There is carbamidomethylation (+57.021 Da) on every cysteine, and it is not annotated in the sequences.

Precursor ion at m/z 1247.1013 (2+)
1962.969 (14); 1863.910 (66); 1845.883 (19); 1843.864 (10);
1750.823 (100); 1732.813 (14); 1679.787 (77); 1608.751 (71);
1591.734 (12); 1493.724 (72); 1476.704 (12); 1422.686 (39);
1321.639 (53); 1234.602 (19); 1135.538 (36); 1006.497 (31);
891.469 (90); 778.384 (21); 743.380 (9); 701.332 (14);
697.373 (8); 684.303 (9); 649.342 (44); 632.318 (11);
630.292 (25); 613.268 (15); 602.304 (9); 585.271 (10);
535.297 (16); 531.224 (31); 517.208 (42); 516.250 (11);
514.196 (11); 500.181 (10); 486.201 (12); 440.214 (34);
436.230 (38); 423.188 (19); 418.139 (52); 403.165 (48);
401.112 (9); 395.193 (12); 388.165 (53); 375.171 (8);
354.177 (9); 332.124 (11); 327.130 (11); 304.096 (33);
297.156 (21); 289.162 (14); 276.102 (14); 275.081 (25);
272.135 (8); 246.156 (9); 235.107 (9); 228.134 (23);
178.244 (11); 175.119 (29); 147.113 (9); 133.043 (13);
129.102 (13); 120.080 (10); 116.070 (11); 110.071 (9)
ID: LNCE(+14.02)VIAADATSVEDLENVFNR
ID confidence: high, 90%
Other contenders: nothing close
Calculated mass: 2492.1853 Da; Error: +1.1 ppm; Intensity explained: 82%
Annotation: 120.080 is immonium F; 133.043 is immonium C(cam); 175.119 is y1; 228.134 is b2; 272.135 is y2-NH3; 275.081 is int. NC; 276.102 is int. CE(+14.02)-CO; 289.162 is y2; 304.096 is int. CE(+14.02); 388.165 is b3; 403.165 is int. CE(+14.02)V; 418.139 is int. NCE(+14.02); 436.230 is y3; 514.196 is b4-NH3; 516.250 is int. CE(+14.02)VI; 517.208 is int. NCE(+14.02)V; 531.224 is b4; 535.297 is y4; 613.268 is b5-NH3; 630.292 is b5; 632.318 is y5-NH3; 649.342 is y5; 743.380 is b6; 778.384 is y6; 891.469 is y7; 1006.497 is y8; 1135.538 is y9; 1234.602 is y10; 1321.639 is y11; 1422.686 is y12; 1476.704 is y13-NH3; 1493.724 is y13; 1591.734 is y14-NH3; 1608.751 is y14; 1679.787 is y15; 1732.813 is y16-H2O; 1750.823 is y16; 1845.883 is y17-H2O; 1863.910 is y17; 1962.969 is y18

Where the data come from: This sample is of Prevotella intermedia ATCC 25611 = DSM 20706 origin. The sample: strain: ATCC 25611; medium: brain-heart infusion and tryptic soy broth with hemin, vitamin K and cysteine; time: 24 h growth. The protein sample was treated with trypsin for digestion. Data acquired on Orbitrap Fusion Lumos.